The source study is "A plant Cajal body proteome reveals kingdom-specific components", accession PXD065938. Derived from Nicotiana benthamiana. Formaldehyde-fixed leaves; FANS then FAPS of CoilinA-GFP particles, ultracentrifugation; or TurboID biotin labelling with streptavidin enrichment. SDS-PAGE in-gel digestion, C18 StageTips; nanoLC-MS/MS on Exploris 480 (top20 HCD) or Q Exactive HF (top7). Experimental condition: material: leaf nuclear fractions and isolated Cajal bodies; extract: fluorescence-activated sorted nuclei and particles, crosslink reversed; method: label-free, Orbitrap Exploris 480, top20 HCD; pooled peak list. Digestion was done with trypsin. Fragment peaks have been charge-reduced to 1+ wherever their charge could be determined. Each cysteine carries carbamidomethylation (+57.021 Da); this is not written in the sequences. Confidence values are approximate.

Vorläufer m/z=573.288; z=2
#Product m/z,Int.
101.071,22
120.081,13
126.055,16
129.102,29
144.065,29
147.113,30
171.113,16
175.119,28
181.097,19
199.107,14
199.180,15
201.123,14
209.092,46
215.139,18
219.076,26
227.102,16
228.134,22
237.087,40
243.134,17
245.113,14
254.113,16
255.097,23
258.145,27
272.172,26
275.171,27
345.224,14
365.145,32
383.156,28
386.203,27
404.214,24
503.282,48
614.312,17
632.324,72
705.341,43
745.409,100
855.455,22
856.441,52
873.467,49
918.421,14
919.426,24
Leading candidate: (+42.01)-ETQLEVEQK
Confidence: 85%
Molecular formula: C48H80N12O20 | Monoisotopic mass: 1144.5612 Da | Cleavages seen: 7 of 8 | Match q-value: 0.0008 | Observed mass: 1144.561 Da | Residues whose order the peaks leave open: E1-T2
What each peak is: 101.071 = Q immonium | 129.102 = y1-H2O | 144.065 = a1 | 147.113 = y1 | 215.139 = int. LE-CO | 243.134 = int. LE | 245.113 = a2 | 255.097 = b2-H2O | 258.145 = y2-NH3 | 275.171 = y2 | 383.156 = b3-H2O | 386.203 = y3-H2O | 404.214 = y3 | 503.282 = y4 | 614.312 = y5-H2O | 632.324 = y5 | 745.409 = y6 | 855.455 = y7-H2O | 856.441 = y7-NH3 | 873.467 = y7